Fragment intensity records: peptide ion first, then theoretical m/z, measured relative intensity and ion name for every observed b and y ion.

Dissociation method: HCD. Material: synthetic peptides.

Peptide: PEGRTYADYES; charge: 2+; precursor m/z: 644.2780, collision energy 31
106.050 10 y1
227.103 8 b2
235.092 7 y2
352.672 2 b6^2+
388.190 7 b7^2+
398.156 3 y3
440.225 4 b4
445.704 97 b8^2+
527.235 26 b9^2+
541.273 2 b5
591.757 28 b10^2+
704.336 7 b6
775.373 15 b7
890.400 100 b8
1053.464 39 b9
1061.453 9 y9
1182.506 7 b10
1190.496 6 y10

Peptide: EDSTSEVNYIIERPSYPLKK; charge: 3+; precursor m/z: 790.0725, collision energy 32
147.113 18 y1
245.077 29 b2
275.208 24 y2
332.109 7 b3
485.345 24 y4
559.322 9 y9^2+
615.864 15 y10^2+
649.231 5 b6
672.406 19 y11^2+
753.938 27 y12^2+
810.959 70 y13^2+
832.493 11 y7
860.493 94 y14^2+
925.015 60 y15^2+
968.531 100 y16^2+
988.594 8 y8
1019.054 29 y17^2+
1062.570 27 y18^2+
1111.552 5 b19^2+
1117.636 11 y9
1120.084 7 y19^2+
1230.720 16 y10
1343.805 8 y11
1506.868 7 y12

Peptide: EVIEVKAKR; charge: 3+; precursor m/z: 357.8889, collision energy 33
175.119 81 y1
229.118 4 b2
251.677 25 y4^2+
301.211 36 y5^2+
303.214 19 y2
365.732 23 y6^2+
374.251 100 y3
422.274 36 y7^2+
502.346 90 y4
601.414 67 y5
730.457 49 y6

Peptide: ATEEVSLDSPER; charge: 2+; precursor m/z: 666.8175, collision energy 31
173.092 18 b2
302.135 10 b3
401.214 11 y3
431.177 24 b4
488.246 36 y4
603.273 28 y5
716.357 24 y6
803.389 100 y7
902.458 47 y8
1031.500 28 y9
1160.543 13 y10

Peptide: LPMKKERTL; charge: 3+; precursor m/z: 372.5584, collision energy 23
387.745 2 y6^2+
453.265 10 y7^2+
492.787 2 b8^2+
501.792 100 y8^2+
518.293 2 y4
646.388 4 y5
774.483 3 y6

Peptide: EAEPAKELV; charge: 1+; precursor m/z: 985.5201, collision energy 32
201.087 9 b2
330.130 16 b3
360.213 3 y3
427.182 4 b4
488.308 51 y4
498.219 15 b5
559.345 4 y5
626.314 16 b6
656.398 100 y6
755.357 72 b7
785.440 5 y7
856.477 3 y8
868.441 47 b8